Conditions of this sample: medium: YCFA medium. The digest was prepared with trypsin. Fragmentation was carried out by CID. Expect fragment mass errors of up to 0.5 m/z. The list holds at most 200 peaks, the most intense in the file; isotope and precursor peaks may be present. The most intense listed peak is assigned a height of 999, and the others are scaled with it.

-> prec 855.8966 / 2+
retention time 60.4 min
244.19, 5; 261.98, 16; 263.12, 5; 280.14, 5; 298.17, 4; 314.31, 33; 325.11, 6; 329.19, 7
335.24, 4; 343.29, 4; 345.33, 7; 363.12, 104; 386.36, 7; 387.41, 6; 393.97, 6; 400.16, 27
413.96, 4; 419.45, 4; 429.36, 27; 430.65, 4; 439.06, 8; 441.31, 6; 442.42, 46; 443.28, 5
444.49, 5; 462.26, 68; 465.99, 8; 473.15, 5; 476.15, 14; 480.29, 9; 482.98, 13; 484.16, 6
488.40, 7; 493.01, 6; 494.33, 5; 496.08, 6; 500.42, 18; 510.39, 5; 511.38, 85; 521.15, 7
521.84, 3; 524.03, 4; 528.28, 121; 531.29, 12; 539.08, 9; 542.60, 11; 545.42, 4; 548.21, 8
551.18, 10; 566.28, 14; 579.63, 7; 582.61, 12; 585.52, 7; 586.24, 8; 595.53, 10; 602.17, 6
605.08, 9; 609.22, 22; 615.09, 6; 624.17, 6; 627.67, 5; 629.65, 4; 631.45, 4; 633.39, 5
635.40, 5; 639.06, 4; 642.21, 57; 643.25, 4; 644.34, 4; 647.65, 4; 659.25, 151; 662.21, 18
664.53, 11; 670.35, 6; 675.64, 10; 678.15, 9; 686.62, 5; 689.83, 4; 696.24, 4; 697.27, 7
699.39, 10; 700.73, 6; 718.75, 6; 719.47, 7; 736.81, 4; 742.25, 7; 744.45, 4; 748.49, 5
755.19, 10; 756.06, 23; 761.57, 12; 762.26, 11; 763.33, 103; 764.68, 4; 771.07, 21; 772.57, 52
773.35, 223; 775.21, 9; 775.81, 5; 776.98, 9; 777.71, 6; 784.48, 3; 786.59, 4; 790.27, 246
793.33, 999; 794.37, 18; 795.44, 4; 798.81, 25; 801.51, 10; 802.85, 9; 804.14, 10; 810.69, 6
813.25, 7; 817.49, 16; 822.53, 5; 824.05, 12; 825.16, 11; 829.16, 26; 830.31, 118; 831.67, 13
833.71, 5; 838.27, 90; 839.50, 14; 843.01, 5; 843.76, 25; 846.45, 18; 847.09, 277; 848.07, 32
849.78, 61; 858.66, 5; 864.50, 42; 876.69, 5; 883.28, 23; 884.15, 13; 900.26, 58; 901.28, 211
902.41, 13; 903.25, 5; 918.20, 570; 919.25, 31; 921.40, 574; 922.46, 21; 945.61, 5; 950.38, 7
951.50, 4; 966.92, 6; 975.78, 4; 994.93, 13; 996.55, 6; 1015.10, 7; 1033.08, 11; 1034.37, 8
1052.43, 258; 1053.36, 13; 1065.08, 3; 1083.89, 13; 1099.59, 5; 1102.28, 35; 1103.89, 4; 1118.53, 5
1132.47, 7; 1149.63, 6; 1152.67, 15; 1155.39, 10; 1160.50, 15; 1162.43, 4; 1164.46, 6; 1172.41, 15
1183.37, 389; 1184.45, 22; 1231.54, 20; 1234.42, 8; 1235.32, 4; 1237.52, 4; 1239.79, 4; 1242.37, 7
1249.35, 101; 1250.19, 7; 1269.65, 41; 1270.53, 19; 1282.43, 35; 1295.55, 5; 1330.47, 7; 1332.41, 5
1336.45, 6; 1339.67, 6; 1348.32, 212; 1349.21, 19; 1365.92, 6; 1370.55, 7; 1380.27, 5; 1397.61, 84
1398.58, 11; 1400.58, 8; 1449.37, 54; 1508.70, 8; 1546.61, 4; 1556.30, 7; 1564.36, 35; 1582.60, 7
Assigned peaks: {"793.33": "y(7)", "921.40": "y(9)", "918.20": "b(9)", "1183.37": "y(11)", "1052.43": "y(10)", "790.27": "b(7)", "773.35": "b(7)-NH3", "1348.32": "b(13)", "901.28": "b(9)-NH3", "659.25": "b(6)", "528.28": "b(5)", "830.31": "b(8)-NH3", "363.12": "y(3)", "763.33": "y(14)++", "1249.35": "b(12)", "511.38": "b(5)-NH3", "1397.61": "y(13)", "462.26": "y(4)", "900.26": "b(9)-H2O", "642.21": "b(6)-NH3", "1449.37": "b(14)", "864.50": "y(8)", "1282.43": "y(12)", "1564.36": "b(15)", "1102.28": "b(11)", "314.31": "b(3)", "919.25": "b(9) isotope", "829.16": "b(8)-H2O", "798.81": "y(15)++", "1184.45": "y(11) isotope", "609.22": "y(5)", "922.46": "y(9) isotope", "1349.21": "b(13) isotope", "794.37": "y(7) isotope", "902.41": "b(9)-NH3 isotope", "1053.36": "y(10) isotope", "1398.58": "y(13) isotope", "1250.19": "b(12) isotope", "643.25": "b(6)-NH3 isotope"}
Rank 1: NAQDVMMGAPSFVTDK
ID confidence: very strong, 99%
Elemental formula: C72H115N19O25S2; Share of listed intensity explained: 74%; Bond coverage: 14 of 15; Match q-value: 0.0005; Protein match: Aspartate--tRNA ligase (aspS, A0A1M6BWM7); Position in protein: 561-576; Neutral mass: 1709.779 Da; Order not shown by the fragments: P10-S11